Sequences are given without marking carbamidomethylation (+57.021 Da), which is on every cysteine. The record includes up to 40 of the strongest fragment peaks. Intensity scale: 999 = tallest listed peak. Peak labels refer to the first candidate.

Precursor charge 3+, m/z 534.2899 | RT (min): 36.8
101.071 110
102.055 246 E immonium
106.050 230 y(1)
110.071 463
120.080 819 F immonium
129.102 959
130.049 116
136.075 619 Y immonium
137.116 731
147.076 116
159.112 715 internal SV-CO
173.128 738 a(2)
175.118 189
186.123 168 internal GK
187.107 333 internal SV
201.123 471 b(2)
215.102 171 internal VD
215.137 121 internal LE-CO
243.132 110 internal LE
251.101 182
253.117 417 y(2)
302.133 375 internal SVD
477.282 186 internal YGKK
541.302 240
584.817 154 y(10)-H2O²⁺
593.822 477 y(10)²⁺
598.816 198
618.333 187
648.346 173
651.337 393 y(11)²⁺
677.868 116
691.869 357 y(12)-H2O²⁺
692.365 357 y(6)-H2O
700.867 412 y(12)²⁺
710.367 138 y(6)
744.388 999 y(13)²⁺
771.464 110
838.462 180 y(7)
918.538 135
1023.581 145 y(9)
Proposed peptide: LSVDYGKKSKLEFS [0.99]
Modified residues: none
Elemental formula: C73H117N17O23
Theoretical neutral mass: 1599.8508 Da
Precursor error: -1.8 ppm
Explained intensity: 70%
Bonds covered: 9 of 13
Measured neutral mass: 1599.848 Da
Stretches of unproven order: G6-K7, S9-E12

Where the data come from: Sample: Homo sapiens. Experimental condition: material: cell lysate; method: SILAC, Q Exactive; silac pair: MCF-10A vs MCF-7. The fragmentation method was HCD.